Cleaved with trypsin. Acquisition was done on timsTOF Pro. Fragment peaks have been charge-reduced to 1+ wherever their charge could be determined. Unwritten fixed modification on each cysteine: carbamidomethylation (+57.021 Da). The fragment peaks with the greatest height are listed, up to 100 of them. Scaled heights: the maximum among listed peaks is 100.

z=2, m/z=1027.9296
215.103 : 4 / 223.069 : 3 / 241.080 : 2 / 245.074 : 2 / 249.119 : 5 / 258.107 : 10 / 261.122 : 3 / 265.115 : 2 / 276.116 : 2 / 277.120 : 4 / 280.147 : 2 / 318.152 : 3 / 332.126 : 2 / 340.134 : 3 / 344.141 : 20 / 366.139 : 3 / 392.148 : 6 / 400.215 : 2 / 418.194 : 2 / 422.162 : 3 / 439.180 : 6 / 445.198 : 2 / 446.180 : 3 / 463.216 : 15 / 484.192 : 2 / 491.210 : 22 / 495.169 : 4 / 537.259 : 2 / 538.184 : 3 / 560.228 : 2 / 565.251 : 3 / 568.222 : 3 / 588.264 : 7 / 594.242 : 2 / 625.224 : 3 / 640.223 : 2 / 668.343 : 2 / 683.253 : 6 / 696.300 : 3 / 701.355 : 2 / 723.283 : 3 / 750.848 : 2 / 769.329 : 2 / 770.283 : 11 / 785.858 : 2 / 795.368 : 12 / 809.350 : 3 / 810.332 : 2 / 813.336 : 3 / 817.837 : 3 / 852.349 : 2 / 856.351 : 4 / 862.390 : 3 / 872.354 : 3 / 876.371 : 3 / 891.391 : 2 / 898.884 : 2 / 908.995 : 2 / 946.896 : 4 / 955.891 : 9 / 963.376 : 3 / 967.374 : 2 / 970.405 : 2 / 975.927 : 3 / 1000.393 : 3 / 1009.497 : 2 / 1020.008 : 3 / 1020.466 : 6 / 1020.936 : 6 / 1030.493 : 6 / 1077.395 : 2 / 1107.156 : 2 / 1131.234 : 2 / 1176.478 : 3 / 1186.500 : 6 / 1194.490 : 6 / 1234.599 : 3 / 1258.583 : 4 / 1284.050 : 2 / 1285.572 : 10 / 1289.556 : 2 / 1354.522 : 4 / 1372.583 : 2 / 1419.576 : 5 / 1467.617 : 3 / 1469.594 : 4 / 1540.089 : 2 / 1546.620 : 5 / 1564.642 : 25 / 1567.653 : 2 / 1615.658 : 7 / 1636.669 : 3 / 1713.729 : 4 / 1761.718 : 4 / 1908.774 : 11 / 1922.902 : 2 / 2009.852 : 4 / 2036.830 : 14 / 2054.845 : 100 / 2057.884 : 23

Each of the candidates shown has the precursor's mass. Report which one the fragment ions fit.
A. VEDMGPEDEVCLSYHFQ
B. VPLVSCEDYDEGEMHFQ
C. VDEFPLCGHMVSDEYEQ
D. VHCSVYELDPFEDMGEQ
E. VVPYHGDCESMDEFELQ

Result: C, VDEFPLCGHMVSDEYEQ.

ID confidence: 99%
Explained peaks: 215.103 is b2, 258.107 is y2-18, 276.116 is y2, 344.141 is b3, 392.148 is int. DEF, 422.162 is y3-17, 439.180 is y3, 463.216 is a4, 491.210 is b4, 495.169 is int. SDEY, 560.228 is y9-18^2, 565.251 is int. PLCGH, 568.222 is y4, 588.264 is b5, 683.253 is y5, 701.355 is b6, 770.283 is y6, 856.351 is y14^2, 1000.393 is y8, 1176.478 is y10-18, 1186.500 is b10, 1194.490 is y10, 1285.572 is b11, 1354.522 is y11, 1372.583 is b12, 1467.617 is y12, 1469.594 is b13-18, 1546.620 is y13-18, 1564.642 is y13, 1761.718 is b15-18, 1908.774 is b16, 2054.845 is precursor